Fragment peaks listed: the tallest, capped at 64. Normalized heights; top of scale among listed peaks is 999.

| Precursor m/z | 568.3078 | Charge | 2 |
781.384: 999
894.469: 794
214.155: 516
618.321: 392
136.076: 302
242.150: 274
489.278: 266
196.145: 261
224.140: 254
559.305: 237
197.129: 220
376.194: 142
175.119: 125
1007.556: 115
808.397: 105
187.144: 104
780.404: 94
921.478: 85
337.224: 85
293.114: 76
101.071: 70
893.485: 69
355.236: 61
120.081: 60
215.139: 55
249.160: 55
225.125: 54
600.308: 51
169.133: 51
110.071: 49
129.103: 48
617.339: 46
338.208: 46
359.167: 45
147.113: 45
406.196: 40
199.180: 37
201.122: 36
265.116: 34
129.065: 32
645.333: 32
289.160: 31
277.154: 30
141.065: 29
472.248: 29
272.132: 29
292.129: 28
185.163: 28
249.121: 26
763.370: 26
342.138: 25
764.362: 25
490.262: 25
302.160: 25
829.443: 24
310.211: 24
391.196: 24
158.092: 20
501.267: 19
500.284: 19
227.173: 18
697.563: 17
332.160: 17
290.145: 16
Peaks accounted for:
147.113  y1+ +K
781.384  y6+
391.196  y6++
894.469  y7+ +L
1007.556  y8+ +L
242.150  b2+ +QL
355.236  b3+ +L
129.103  y1-H2O+
763.370  y6-H2O+
764.362  y6-NH3+
224.140  b2-H2O+
225.125  b2-NH3+
337.224  b3-H2O+
338.208  b3-NH3+
101.071  a1+
214.155  a2+
559.305  p-H2O++
199.180  internal-LL-CO
227.173  internal-LL
292.129  internal-YQ
136.076  imm. Y
Likeliest peptide: QLLQSYQQK
Chance of being right: 80%

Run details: Protein digestion was performed with trypsin. The spectra were recorded on LTQ Orbitrap Elite.